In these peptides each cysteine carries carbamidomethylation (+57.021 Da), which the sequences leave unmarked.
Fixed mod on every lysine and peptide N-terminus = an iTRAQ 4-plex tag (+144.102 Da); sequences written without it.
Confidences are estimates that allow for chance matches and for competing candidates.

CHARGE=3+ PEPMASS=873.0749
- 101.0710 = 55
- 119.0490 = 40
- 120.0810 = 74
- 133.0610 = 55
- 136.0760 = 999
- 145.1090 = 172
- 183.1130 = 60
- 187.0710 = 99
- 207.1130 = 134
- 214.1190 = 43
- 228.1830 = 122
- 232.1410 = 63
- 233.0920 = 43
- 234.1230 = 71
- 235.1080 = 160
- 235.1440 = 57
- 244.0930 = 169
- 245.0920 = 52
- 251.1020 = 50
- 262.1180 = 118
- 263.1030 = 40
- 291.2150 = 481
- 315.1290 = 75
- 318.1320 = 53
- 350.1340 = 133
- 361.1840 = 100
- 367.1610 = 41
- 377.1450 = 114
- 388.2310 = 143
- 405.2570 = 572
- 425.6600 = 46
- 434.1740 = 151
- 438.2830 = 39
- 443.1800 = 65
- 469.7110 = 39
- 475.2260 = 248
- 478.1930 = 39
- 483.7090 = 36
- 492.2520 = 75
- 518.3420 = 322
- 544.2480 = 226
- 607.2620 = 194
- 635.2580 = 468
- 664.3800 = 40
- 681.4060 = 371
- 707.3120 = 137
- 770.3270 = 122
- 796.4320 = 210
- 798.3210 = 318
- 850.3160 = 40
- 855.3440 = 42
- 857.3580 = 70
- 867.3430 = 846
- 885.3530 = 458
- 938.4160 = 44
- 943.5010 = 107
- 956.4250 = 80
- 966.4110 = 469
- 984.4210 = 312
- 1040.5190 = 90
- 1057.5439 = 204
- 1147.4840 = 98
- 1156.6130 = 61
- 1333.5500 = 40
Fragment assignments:
291.2150  y1+
405.2570  y2+
518.3420  y3+
681.4060  y4+
796.4320  y5+
943.5010  y6+
1057.5439  y7+
1156.6130  y8+
232.1410  b1+
361.1840  b2+
475.2260  b3+
635.2580  b4+
798.3210  b5+
885.3530  b6+
984.4210  b7+
1147.4840  b8+
1333.5500  b10+
388.2310  y2-NH3+
664.3800  y4-NH3+
1040.5190  y7-NH3+
867.3430  b6-H2O+
966.4110  b7-H2O+
607.2620  a4+
770.3270  a5+
857.3580  a6+
956.4250  a7+
187.0710  int. AD
207.1130  int. YA-CO
214.1190  int. VN
233.0920  int. YS-H2O
234.1230  int. NF-CO
235.1080  int. YA
244.0930  int. EN
251.1020  int. YS
262.1180  int. NF
263.1030  int. FD
315.1290  int. ADQ
350.1340  int. YAD
377.1450  int. NFD
478.1930  int. YADQ
101.0710  immonium Q
120.0810  immonium F
136.0760  immonium Y
145.1090  tag ion
Interpretation: SENCYSVYADQVNFDYLNK (99%)
Modifications: only the fixed ones; Formula: C110[13C]6H169N27[15N]2O38S; Calculated monoisotopic mass: 2616.2046 Da; Explained intensity: 86%; Cleavages seen: 17 of 18; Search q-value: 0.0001; Protein: A-kinase anchor protein 4 (Akap4, Q60662); Position in protein: 152-170; Protein's organism: Mus musculus

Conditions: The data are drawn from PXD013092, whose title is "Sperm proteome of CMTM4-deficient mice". Species of origin: Mus musculus. The sample: material: sperm; itraq mix: Cmtm4 knockout and wild type. The protein sample was treated with trypsin for digestion. The measurements were made on Q Exactive.